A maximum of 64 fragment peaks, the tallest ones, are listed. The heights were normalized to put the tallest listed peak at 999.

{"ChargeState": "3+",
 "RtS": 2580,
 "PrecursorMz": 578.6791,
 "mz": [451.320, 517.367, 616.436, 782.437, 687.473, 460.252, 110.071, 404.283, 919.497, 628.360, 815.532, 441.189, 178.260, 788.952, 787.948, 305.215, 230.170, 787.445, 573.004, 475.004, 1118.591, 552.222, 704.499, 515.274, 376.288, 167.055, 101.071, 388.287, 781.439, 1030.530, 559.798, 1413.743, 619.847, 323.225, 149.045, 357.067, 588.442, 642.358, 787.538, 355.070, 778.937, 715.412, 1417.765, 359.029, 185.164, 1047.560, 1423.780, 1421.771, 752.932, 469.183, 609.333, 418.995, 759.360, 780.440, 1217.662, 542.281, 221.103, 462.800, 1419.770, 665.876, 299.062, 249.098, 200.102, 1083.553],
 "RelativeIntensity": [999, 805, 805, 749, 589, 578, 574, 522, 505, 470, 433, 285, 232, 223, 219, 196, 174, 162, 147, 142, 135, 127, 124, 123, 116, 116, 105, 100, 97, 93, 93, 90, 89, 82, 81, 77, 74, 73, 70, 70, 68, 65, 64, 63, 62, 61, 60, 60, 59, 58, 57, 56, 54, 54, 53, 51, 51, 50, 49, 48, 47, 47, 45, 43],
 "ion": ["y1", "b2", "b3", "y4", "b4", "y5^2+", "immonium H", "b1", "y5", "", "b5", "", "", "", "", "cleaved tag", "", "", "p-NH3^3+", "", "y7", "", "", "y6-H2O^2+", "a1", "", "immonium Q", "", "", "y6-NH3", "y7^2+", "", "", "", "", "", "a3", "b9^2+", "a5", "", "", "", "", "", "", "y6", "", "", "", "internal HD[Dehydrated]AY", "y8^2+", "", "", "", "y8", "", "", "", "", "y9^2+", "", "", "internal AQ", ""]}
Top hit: [TMTpro]-VLVAQHD[Dehydrated]AYK[TMTpro]
Estimated probability: 85%
Monoisotopic mass: 1733.0121 Da | Error: +1.9 ppm | Explained intensity: 67% | Cleavages seen: 7 of 9 | Protein match: Electron transfer flavoprotein subunit alpha, mitochondrial (Etfa, Q99LC5) | Residues: 76-85 | Species: Mus musculus | Stretches of unproven order: D7-Y9

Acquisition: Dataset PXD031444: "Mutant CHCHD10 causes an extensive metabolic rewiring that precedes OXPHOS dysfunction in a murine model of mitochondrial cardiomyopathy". Species: Mus musculus. The sample: material: heart. Protease used: trypsin. MS/MS on Orbitrap Fusion Lumos, fragmentation by HCD.